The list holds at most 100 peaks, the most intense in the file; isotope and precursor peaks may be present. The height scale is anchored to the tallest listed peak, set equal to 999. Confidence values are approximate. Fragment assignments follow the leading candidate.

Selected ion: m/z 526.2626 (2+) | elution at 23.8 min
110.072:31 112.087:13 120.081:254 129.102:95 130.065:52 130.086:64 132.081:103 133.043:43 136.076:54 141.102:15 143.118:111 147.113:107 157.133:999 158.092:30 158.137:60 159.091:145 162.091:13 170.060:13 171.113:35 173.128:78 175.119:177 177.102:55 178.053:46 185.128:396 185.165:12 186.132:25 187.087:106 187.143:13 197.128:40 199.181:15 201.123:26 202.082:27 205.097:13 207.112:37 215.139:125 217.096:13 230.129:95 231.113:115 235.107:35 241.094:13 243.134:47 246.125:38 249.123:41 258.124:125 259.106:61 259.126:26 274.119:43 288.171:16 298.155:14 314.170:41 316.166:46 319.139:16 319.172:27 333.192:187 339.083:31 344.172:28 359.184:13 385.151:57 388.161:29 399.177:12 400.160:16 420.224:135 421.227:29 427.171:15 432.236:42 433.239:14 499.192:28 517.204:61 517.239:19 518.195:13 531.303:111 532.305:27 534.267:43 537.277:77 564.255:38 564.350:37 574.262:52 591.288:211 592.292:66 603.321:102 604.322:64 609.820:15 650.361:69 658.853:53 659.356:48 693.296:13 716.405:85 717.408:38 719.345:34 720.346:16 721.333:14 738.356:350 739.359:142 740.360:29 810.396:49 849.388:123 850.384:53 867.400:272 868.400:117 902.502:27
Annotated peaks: 120.081 is imm. F, 129.102 is y1-18, 130.086 is y1-17, 147.113 is y1, 157.133 is a2, 158.137 is a2 iso1, 159.091 is imm. W, 177.102 is int. FG-28, 185.128 is b2, 186.132 is b2 iso1, 202.082 is int. NS, 205.097 is int. FG, 215.139 is int. LE-28, 243.134 is int. LE, 246.125 is int. SW-28, 274.119 is int. SW, 314.170 is b3, 316.166 is y2-17, 319.139 is int. FGN, 333.192 is y2, 388.161 is int. NSW, 420.224 is y3, 421.227 is y3 iso1, 517.239 is y4-17, 534.267 is y4, 574.262 is y5-17, 591.288 is y5, 592.292 is y5 iso1, 721.333 is y6-17, 738.356 is y6, 739.359 is y6 iso1, 740.360 is y6 iso2, 849.388 is y7-18, 867.400 is y7, 868.400 is y7 iso1
Ranking:
1. ALEFGNSWK: 99%
Modified residues: none
Formula: C49H70N12O14
Monoisotopic mass: 1050.5134 Da
Mass error: -2.7 ppm
Explained intensity: 60%
Backbone bonds with an ion: 7 of 8
Termini: one end was not made by the enzyme

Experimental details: The biological source of the sample is Homo sapiens. The sample: material: sputum. The digesting enzyme was trypsin. Instrument: Q Exactive HF.